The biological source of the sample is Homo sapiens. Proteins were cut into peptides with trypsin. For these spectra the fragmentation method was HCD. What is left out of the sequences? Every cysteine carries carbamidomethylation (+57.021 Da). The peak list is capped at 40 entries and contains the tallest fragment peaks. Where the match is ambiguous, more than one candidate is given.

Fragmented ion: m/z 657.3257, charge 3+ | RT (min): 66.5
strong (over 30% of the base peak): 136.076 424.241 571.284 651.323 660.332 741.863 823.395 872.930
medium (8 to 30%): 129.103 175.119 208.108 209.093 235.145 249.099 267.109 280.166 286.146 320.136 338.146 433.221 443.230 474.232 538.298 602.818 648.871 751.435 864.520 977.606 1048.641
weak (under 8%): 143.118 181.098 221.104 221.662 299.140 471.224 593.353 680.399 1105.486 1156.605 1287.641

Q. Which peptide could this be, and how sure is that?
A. QPVYYDELDAASSSLRR (prob. 99%)

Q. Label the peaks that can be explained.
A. {"y1": 175.119, "y8++": 424.241, "y10++": 538.298, "y11++": 602.818, "y12++": 660.332, "y13++": 741.863, "y14++": 823.395, "y15++": 872.930, "b2-H2O": 208.108, "b2-NH3": 209.093, "b4-NH3": 471.224, "b9-H2O": 1105.486, "imm(Y)": 136.076}

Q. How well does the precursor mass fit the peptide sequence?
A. theoretical_mz=657.3253; error=+0.6 ppm.

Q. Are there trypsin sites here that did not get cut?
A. 1 in total, after R16.